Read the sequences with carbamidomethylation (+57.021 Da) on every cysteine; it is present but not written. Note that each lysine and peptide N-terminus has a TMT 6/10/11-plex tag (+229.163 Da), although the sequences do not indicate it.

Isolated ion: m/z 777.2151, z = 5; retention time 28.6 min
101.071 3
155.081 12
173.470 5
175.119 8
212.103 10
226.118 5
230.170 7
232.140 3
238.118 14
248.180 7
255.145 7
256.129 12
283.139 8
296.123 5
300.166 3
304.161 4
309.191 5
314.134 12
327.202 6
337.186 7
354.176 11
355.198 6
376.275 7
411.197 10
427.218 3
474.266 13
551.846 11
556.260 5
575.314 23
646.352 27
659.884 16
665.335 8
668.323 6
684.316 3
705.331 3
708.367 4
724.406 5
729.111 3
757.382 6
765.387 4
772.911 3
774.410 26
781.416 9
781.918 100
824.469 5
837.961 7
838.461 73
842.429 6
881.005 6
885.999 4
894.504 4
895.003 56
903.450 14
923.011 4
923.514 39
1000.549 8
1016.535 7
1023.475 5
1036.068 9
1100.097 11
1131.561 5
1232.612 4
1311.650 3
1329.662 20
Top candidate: SLSEVKTDEDLIGPGAQPGTVPTDLEQATGLER (0.99)
Modified residues: only the fixed ones
Molecular formula: C161[13C]8H279N41[15N]2O60
Error: +2.0 ppm
Matched intensity: 81%
Backbone bonds with an ion: 21 of 32
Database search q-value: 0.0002
From protein: Cytochrome c oxidase subunit 4, mitochondrial (CTHT_0072400, G0SFW7)
Residues: 41-73
Precursor neutral mass: 3881.039 Da
Peak identities:
m/z 781.92: b10 2+
m/z 838.46: b11 2+
m/z 895.00: b12 2+
m/z 923.51: b13 2+
m/z 774.41: y7
m/z 575.31: y5
m/z 1329.66: y12
m/z 659.88: b8 2+
m/z 238.12: internal-PGT-H2O
m/z 903.45: y8
m/z 474.27: y4
m/z 155.08: internal-GP
m/z 256.13: internal-PGT
m/z 314.13: internal-PTD
m/z 354.18: internal-PGAQ
m/z 551.85: b6 2+
m/z 1100.10: b17 2+
m/z 212.10: internal-GPG
m/z 1036.07: b16 2+
m/z 665.34: y12 2+
m/z 175.12: y1
m/z 1000.55: b15 2+
m/z 283.14: internal-QPG
m/z 230.17: tag ion
m/z 1016.54: y9
m/z 842.43: y16 2+
m/z 757.38: y7-NH3
m/z 355.20: internal-PGTV
m/z 556.26: internal-PTDLE
m/z 226.12: internal-QP
m/z 724.41: b9 2+
m/z 296.12: internal-PTD-H2O
m/z 1131.56: y10
m/z 886.00: b12-H2O 2+
m/z 765.39: y14 2+
m/z 1232.61: y11
m/z 304.16: y2
m/z 1311.65: y12-H2O
m/z 427.22: internal-PTDL
m/z 772.91: b10-H2O 2+
m/z 684.32: internal-PTDLEQ
m/z 101.07: Imm-Q

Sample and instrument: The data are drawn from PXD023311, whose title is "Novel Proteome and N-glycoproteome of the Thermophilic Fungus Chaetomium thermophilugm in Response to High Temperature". Source organism: Thermochaetoides thermophila. Sample details: strain: CGMCC 3.17990; material: mycelium; medium: CCM medium; time: 3 days growth; temperature: 30, 50 and 55 °C mixed in one TMT set; fraction: 9. Proteolysis was carried out with trypsin. Instrument: Q Exactive Plus; fragmentation: HCD.